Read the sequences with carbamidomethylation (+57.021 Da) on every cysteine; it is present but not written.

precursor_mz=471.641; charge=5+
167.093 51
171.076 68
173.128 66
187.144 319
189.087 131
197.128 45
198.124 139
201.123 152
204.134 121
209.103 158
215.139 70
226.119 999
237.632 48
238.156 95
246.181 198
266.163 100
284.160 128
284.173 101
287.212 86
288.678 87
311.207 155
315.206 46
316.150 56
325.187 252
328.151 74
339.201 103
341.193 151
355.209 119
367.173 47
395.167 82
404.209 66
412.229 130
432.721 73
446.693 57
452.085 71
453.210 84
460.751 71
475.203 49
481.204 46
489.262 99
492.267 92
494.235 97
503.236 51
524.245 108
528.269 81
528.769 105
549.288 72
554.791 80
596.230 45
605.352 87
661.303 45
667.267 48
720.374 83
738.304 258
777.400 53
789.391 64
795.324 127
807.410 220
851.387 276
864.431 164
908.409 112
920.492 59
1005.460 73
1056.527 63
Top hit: not identified
Measured neutral mass: 2353.169 Da

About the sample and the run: The sample under study is from Rattus norvegicus. For digestion, trypsin was used. Data acquired on Q Exactive HF-X.